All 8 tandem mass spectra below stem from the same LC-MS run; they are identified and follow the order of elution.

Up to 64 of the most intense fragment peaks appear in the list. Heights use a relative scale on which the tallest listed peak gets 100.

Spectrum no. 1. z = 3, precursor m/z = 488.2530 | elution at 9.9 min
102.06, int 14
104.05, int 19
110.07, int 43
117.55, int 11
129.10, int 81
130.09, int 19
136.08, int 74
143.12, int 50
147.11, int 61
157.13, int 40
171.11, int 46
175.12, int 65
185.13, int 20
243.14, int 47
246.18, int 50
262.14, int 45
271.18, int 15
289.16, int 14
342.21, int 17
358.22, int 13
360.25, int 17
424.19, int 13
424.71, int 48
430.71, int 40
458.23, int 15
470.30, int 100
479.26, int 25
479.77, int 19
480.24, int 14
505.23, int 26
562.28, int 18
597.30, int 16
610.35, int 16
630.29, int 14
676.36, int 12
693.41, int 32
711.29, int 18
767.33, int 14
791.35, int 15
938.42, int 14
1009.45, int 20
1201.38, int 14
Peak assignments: y1 +R 175.12, y5 630.29, y6 +H 767.33, y8 +GN 938.42, y9 +A 1009.45, y9²⁺ 505.23, y11²⁺ +AI 597.30, b2 +AV 171.11, a2 143.12, imm. E 102.06, imm. H 110.07
Proposed sequence: AVVAIAGNHDNPER
Reliability: very high
Other candidates: none
Mods: none; Intensity explained: 26%; Organism: Acididesulfobacillus acetoxydans

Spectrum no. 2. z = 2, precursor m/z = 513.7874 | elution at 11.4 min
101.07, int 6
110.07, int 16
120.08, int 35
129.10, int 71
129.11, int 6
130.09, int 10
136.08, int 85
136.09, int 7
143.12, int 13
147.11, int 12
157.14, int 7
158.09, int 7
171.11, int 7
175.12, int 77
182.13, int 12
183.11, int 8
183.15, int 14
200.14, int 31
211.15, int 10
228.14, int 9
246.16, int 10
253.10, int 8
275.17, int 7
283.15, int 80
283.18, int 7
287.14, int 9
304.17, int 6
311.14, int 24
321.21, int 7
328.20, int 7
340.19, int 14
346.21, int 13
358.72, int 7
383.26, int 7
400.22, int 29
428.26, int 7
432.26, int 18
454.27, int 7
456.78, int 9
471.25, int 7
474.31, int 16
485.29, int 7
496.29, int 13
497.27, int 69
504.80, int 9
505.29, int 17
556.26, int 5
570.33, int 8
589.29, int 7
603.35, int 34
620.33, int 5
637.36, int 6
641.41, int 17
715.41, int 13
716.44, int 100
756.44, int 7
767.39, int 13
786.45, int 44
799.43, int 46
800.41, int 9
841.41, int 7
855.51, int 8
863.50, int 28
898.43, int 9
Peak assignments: y1 +K 147.11, y3 +GA 275.17, y4 +A 346.21, y5 +K 474.31, y6 +E 603.35, y7 +L 716.44, y7²⁺ 358.72, y8 +F 863.50, y8²⁺ 432.26, b2 +YF 311.14, y1-H2O 129.10, y1-NH3 130.09, y2-H2O 200.14, y4-H2O 328.20, a2 283.15, imm. F 120.08, imm. Y 136.08
Proposed sequence: YFLEKAGAK
Reliability: very high
Other candidates: none
Mods: none; Intensity explained: 47%; Organism: Acididesulfobacillus acetoxydans

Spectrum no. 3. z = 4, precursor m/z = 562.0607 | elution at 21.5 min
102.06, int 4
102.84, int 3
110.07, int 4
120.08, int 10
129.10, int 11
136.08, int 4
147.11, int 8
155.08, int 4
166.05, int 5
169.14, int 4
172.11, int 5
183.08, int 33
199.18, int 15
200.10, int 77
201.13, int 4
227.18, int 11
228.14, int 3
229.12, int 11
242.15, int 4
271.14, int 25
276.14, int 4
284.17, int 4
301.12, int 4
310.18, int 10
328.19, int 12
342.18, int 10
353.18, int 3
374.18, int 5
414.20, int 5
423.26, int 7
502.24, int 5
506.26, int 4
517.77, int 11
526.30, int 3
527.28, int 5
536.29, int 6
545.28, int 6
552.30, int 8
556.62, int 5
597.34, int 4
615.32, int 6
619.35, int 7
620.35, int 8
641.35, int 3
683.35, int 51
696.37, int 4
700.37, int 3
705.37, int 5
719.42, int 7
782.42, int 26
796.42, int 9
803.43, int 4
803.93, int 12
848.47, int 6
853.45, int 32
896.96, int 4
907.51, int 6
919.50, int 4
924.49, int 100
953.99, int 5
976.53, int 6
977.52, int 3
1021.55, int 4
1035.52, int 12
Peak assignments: y1 +K 147.11, y2 +H 284.17, y4 +IE 526.30, y5 +A 597.34, y8 +PNV 907.51, y9 +N 1021.55, y12²⁺ +EMK 705.37, y14²⁺ +PV 803.43, b2 +IL 227.18, b19³⁺ 700.37, y1-H2O 129.10, b7-H2O 719.42, a2 199.18, imm. E 102.06, imm. H 110.07
Proposed sequence: ILINGEPVEMKNPNVAIEHK
Reliability: high
Other candidates: none
Mods: none; Intensity explained: 13%; Organism: Acididesulfobacillus acetoxydans
Looks chimeric with: AQAAVMELYK [z=2] - b2 200.10, b3 271.14, y2 310.18, b4 342.18, y3 423.26, y4 552.30, y5 683.35, y6 782.42, y7 853.45, y8 924.49

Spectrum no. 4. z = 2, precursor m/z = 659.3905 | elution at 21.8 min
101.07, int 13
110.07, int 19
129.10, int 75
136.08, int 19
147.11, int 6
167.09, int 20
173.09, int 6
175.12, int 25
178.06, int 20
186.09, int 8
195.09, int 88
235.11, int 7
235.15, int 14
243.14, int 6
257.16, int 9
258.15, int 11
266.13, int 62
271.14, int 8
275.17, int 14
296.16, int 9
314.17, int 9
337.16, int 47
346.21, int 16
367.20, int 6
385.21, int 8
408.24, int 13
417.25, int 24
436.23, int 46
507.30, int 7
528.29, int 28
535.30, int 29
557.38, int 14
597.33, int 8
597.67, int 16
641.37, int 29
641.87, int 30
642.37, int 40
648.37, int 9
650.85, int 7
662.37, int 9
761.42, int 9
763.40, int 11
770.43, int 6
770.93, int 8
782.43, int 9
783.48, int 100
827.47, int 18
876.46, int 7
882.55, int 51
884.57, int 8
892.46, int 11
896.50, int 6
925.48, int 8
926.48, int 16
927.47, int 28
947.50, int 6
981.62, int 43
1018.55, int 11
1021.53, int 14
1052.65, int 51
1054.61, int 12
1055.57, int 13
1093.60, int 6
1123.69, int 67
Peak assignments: y1 +R 175.12, y5 557.38, y7 +PE 783.48, y8 +V 882.55, y9 +V 981.62, y10 +A 1052.65, y11 +A 1123.69, b2 +GH 195.09, b3 +A 266.13, b4 +A 337.16, b5 +V 436.23, b6 +V 535.30, y2-NH3 257.16, a2 167.09, a5 408.24, a6 507.30, imm. H 110.07
Proposed sequence: GHAAVVPEGLLVR
Reliability: very high
Other candidates: none
Mods: none; Intensity explained: 51%; Organism: Acididesulfobacillus acetoxydans

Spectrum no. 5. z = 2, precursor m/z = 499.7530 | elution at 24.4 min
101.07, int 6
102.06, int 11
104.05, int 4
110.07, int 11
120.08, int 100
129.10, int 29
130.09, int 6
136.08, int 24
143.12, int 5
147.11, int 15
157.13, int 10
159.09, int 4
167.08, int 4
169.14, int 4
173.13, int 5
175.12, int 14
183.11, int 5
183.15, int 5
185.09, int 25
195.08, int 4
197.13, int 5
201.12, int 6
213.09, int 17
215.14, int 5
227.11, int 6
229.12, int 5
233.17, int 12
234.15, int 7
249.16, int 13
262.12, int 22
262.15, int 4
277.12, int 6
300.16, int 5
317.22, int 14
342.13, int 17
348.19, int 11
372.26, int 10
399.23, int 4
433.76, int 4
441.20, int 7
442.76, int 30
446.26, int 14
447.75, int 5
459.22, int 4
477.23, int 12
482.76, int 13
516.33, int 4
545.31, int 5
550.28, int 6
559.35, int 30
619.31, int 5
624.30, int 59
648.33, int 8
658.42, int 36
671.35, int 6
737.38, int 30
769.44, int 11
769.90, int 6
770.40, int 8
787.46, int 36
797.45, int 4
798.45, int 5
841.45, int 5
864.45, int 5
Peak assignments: y1 +K 147.11, y2 +S 234.15, y3 +N 348.19, y4 +E 477.23, y5 +F 624.30, y6 +L 737.38, b3 +GGF 262.12, y1-H2O 129.10, y1-NH3 130.09, y4-H2O 459.22, imm. E 102.06, imm. F 120.08
Proposed sequence: GGFLFENSK
Reliability: very high
Other candidates: none
Mods: none; Intensity explained: 37%; Organism: Acididesulfobacillus acetoxydans

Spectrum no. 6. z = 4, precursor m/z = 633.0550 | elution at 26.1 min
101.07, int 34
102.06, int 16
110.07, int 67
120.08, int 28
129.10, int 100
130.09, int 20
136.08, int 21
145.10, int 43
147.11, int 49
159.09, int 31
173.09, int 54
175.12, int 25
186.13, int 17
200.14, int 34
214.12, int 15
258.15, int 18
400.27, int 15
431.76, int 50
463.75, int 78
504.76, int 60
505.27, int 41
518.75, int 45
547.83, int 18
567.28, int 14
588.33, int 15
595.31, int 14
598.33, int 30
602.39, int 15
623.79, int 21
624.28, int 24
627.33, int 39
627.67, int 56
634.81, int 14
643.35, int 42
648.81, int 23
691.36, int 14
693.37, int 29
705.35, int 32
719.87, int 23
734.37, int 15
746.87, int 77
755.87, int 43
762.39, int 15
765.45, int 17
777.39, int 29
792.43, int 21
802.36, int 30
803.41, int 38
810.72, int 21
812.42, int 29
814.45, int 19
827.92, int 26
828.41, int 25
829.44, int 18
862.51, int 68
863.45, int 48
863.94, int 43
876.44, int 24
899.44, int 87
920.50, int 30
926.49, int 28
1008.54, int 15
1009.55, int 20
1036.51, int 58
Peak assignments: y1 +R 175.12, y3 +PK 400.27, y5 +NE 643.35, y6 +W 829.44, y7 +P 926.49, y7²⁺ 463.75, b11²⁺ 623.79, b14²⁺ +LED 802.36, y6-NH3 812.42, b6-NH3 734.37, a2 200.14, PWNEP internal 624.28, imm. E 102.06, imm. H 110.07, imm. W 159.09
Proposed sequence: NLWHLSHEGGDLEDPWNEPKR
Reliability: high
Other candidates: none
Mods: none; Intensity explained: 22%; Organism: Acididesulfobacillus acetoxydans
Looks chimeric with: LGVRGDWDHPYLTLQK [z=3] - y1 147.11, b6 598.33, y5 602.39, y6 765.45, y7 862.51, b8 899.44, b9 1036.51

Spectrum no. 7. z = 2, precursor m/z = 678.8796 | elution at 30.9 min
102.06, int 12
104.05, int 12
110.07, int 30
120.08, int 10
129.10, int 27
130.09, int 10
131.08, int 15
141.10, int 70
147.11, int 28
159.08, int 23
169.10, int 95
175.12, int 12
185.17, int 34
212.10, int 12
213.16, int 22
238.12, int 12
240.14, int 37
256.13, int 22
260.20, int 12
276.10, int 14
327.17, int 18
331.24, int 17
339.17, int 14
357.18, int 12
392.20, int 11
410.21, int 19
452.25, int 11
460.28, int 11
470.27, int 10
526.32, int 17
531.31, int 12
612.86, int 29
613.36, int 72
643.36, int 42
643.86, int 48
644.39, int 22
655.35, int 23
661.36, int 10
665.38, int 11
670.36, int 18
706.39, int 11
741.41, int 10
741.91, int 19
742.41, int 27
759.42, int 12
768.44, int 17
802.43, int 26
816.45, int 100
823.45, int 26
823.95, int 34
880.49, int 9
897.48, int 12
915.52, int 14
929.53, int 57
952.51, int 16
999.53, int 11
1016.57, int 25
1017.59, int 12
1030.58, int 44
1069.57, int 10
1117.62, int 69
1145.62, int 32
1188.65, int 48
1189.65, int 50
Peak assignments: y1 +K 147.11, y2 +L 260.20, y3 +A 331.24, y4 +E 460.28, y5 +A 531.31, y8 +GDL 816.45, y9 +I 929.53, y10 +T 1030.58, y11 +S 1117.62, y12 +A 1188.65, y13²⁺ +P 643.36, b2 +AP 169.10, b3 +A 240.14, b4 +S 327.17, b10 897.48, y1-H2O 129.10, y1-NH3 130.09, y7-H2O 741.41, b5-H2O 410.21, a2 141.10, prec-NH3²⁺ 670.36, AS-CO internal 131.08, AS internal 159.08, PAS-H2O internal 238.12, PAS internal 256.13, PAST internal 357.18, PASTI internal 470.27, imm. E 102.06, y13²⁺ 13C 643.86, y12 13C 1189.65
Proposed sequence: APASTIGDLAEALK
Reliability: very high
Other candidates: none
Mods: none; Intensity explained: 59%; Organism: Acididesulfobacillus acetoxydans
Looks chimeric with: VLETIEQELGVK [z=2] - b2 213.16, y7 802.43, y8 915.52, y9 1016.57, y10 1145.62

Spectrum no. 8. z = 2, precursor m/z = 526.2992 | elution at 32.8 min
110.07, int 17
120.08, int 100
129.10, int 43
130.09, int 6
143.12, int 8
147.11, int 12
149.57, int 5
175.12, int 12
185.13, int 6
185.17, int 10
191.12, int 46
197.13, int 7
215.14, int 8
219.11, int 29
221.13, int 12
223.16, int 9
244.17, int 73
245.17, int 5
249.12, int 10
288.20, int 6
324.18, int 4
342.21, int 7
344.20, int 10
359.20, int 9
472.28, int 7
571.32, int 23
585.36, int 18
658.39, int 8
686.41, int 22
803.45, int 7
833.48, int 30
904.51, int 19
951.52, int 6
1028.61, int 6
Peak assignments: y1 +K 147.11, y2 +P 244.17, y3 +D 359.20, y4 +I 472.28, y5 +L 585.36, y6 +T 686.41, y7 +F 833.48, y8 +A 904.51, b2 +FA 219.11, y1-H2O 129.10, y1-NH3 130.09, a2 191.12, TL-H2O internal 197.13, TL internal 215.14, FT-CO internal 221.13, FT internal 249.12, imm. F 120.08
Proposed sequence: FAFTLIDPK
Reliability: very high
Other candidates: none
Mods: none; Intensity explained: 75%; Organism: Acididesulfobacillus acetoxydans

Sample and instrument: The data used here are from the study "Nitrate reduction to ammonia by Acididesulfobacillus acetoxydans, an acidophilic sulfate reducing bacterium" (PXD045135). The sample was prepared from Acididesulfobacillus acetoxydans. Conditions of this sample: strain: DSM 29876; material: cells; medium: anoxic basal medium with glycerol and yeast extract; time: mid-exponential phase; treatment: nitrate as electron acceptor (20 mM nitrate). Cleaved with trypsin. Acquired on Orbitrap Exploris 480 with HCD.